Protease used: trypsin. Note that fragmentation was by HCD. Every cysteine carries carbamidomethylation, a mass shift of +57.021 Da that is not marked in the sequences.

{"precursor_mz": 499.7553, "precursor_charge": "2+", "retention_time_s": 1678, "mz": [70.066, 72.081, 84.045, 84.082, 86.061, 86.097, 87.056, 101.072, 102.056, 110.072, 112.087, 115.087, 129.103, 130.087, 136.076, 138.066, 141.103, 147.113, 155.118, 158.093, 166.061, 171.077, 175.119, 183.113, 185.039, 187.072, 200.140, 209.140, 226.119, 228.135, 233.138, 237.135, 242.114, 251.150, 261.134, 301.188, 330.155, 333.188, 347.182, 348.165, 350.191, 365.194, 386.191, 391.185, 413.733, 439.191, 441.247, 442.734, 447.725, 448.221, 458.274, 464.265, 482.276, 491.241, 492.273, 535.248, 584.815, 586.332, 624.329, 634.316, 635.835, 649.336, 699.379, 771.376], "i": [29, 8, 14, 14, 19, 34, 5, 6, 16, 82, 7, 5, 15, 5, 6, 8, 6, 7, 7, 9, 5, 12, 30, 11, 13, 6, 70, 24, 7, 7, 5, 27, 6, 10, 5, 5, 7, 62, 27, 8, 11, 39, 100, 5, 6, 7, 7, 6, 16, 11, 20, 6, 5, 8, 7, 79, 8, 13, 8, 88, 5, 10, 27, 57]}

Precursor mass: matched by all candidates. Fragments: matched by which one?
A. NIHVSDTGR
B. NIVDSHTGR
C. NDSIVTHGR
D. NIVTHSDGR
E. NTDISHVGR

Candidate A: NIHVSDTGR. Matched b and y ions: 10 for A, 6 for B, 2 for C, 5 for D and 2 for E.

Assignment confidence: 0.99
Explained peaks: 72.08 = immonium V, 86.10 = immonium L/I, 87.06 = a1, 110.07 = immonium H, 112.09 = immonium R-NH3, 158.09 = y1-NH3, 175.12 = y1, 200.14 = a2, 209.14 = int HV-CO, 228.14 = b2, 237.14 = int HV, 251.15 = int IH, 333.19 = y3, 347.18 = b3-H2O, 348.17 = b3-NH3, 365.19 = b3, 386.19 = y7^2, 439.19 = int HVSD, 442.73 = y8^2, 464.27 = b4, 491.24 = precursor-NH3^2, 535.25 = y5, 634.32 = y6, 771.38 = y7